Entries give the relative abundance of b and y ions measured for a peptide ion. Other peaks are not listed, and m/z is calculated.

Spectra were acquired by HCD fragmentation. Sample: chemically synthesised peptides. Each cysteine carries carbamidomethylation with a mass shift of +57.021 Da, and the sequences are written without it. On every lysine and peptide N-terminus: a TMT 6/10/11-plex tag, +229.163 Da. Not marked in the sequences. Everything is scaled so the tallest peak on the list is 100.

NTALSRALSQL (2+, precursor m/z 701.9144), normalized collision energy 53
- 132.102   12.0 [y1]
- 260.160   2.0 [y2]
- 344.213   61.0 [b1]
- 347.193   2.0 [y3]
- 436.761   4.0 [b6^2]
- 444.269   9.0 [y8^2]
- 445.261   77.0 [b2]
- 516.298   100.0 [b3]
- 629.382   38.0 [b4]
- 687.415   3.0 [y6]
- 716.414   15.0 [b5]
- 774.447   3.0 [y7]
- 872.515   1.0 [b6]
- 887.531   1.0 [y8]
- 958.568   2.0 [y9]

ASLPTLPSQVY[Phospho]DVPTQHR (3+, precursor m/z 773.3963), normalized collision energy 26
- 175.119   6.0 [y1]
- 312.178   4.0 [y2]
- 319.672   3.0 [y5^2]
- 369.206   4.0 [y6^2]
- 388.239   2.0 [b2]
- 440.236   2.0 [y3]
- 501.323   18.0 [b3]
- 541.284   2.0 [y4]
- 548.235   6.0 [y8^2]
- 597.769   8.0 [y9^2]
- 598.376   1.0 [b4]
- 638.337   57.0 [y5]
- 661.798   4.0 [y10^2]
- 699.424   25.0 [b5]
- 737.405   8.0 [y6]
- 753.840   75.0 [y12^2]
- 810.383   6.0 [y13^2]
- 812.508   100.0 [b6]
- 852.432   8.0 [y7]
- 996.593   7.0 [b8]
- 1072.535   2.0 [b17^2]
- 1095.462   19.0 [y8]
- 1124.651   7.0 [b9]
- 1194.530   9.0 [y9]
- 1223.720   3.0 [b10]
- 1409.621   4.0 [y11]
- 1506.674   6.0 [y12]

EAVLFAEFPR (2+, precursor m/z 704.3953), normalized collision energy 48
- 175.119   54.0 [y1]
- 272.172   42.0 [y2]
- 359.213   77.0 [b1]
- 419.240   35.0 [y3]
- 430.250   93.0 [b2]
- 529.318   100.0 [b3]
- 548.283   3.0 [y4]
- 619.320   7.0 [y5]
- 642.402   92.0 [b4]
- 766.388   6.0 [y6]
- 789.471   33.0 [b5]
- 860.508   13.0 [b6]
- 879.472   5.0 [y7]
- 978.541   3.0 [y8]
- 989.551   4.0 [b7]
- 1049.578   6.0 [y9]

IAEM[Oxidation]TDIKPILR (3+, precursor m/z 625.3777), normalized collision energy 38
- 343.254   9.0 [b1]
- 414.291   5.0 [b2]
- 428.303   8.0 [y5^2]
- 484.845   100.0 [y6^2]
- 542.358   8.0 [y7^2]
- 543.334   7.0 [b3]
- 592.882   2.0 [y8^2]
- 766.439   2.0 [y11^2]
- 855.598   4.0 [y5]
- 906.444   6.0 [b6]

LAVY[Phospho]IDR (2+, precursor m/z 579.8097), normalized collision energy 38
- 175.119   100.0 [y1]
- 290.146   7.0 [y2]
- 343.254   34.0 [b1]
- 403.230   2.0 [y3]
- 414.291   29.0 [b2]
- 513.360   40.0 [b3]
- 646.260   7.0 [y4]
- 745.328   8.0 [y5]
- 756.389   36.0 [b4]
- 816.365   30.0 [y6]
- 869.474   7.0 [b5]
- 984.500   30.0 [b6]

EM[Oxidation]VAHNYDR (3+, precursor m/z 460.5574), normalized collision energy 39
- 175.119   60.0 [y1]
- 290.146   7.0 [y2]
- 352.659   40.0 [y5^2]
- 359.213   37.0 [b1]
- 388.178   10.0 [y6^2]
- 407.210   4.0 [b5^2]
- 437.712   1.0 [y7^2]
- 453.209   32.0 [y3]
- 464.231   3.0 [b6^2]
- 506.248   44.0 [b2]
- 511.230   1.0 [y8^2]
- 567.252   100.0 [y4]
- 603.277   2.0 [b8^2]
- 605.317   30.0 [b3]
- 676.354   20.0 [b4]
- 704.311   43.0 [y5]
- 775.348   15.0 [y6]
- 874.417   2.0 [y7]